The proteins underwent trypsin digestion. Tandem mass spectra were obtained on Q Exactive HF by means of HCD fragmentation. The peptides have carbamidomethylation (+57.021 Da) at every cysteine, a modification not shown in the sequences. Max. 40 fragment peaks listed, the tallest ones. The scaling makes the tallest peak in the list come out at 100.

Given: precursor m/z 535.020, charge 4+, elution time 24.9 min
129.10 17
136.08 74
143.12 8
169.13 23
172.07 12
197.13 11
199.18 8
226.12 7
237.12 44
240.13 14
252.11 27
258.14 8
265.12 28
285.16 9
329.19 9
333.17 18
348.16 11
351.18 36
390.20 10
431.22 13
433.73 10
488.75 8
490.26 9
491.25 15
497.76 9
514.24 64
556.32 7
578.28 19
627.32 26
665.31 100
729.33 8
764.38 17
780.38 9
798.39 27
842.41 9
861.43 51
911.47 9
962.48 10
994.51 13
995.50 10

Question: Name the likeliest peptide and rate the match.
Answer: HNVYINGITYTPVSSTNEK, almost certain, 99%

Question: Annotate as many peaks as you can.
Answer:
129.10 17 y1-H2O
136.08 74 immonium Y
143.12 8 unassigned
169.13 23 internal PV-CO
172.07 12 internal NG
197.13 11 internal PV
199.18 8 unassigned
226.12 7 unassigned
237.12 44 y4-H2O^2
240.13 14 unassigned
252.11 27 b2
258.14 8 y2-H2O
265.12 28 internal TY
285.16 9 internal ING
329.19 9 unassigned
333.17 18 b3-H2O
348.16 11 unassigned
351.18 36 b3
390.20 10 y3
431.22 13 y8^2
433.73 10 unassigned
488.75 8 unassigned
490.26 9 internal NVYI
491.25 15 y4
497.76 9 b9-H2O^2
514.24 64 b4
556.32 7 unassigned
578.28 19 y5
627.32 26 b5
665.31 100 y6
729.33 8 unassigned
764.38 17 y7
780.38 9 unassigned
798.39 27 b7
842.41 9 unassigned
861.43 51 y8
911.47 9 b8
962.48 10 y9
994.51 13 b9-H2O
995.50 10 b9-NH3

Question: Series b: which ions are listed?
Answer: b2, b3, b4, b5, b7 and b8.

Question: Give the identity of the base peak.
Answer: Ion: y6. m/z: 665.31. Corresponds to the last 6 residues (SSTNEK), charge 1+.

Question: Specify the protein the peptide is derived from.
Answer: Alpha-2-macroglobulin (A2M, P01023), residues 646 to 664.

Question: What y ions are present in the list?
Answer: y3, y4, y5, y6, y7, y8 and y9.